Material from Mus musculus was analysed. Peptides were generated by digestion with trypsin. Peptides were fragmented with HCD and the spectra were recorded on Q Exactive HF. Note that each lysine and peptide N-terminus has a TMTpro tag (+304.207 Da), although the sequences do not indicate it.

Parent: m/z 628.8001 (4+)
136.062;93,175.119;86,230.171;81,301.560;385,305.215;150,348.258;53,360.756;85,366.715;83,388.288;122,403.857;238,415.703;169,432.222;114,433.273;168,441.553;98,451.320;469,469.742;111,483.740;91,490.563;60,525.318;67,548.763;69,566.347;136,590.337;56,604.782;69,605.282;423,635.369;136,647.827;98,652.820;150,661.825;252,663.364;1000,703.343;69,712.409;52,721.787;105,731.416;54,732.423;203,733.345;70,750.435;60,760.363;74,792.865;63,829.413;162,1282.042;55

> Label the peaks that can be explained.
intact tag 305.215, y4-H3PO4++ 366.715, b8+++ 403.857, y4++ 415.703, b1+ 433.273, b9+++ 441.553, y1+ 451.320, b6++ 483.740, b10+++ 490.563, y2+ 566.347, b8++ 605.282, y3-H3PO4+ 635.369, b9-H2O++ 652.820, b9++ 661.825, y4-H3PO4+ 732.423, y3+ 733.345, b5+ 829.413

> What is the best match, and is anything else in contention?
QHSGDHENLM[Oxidation]NVPS[Phospho]DK
ID confidence: secure, 99%

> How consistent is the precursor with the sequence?
The error is +0.1 ppm relative to the theoretical m/z of 628.8000.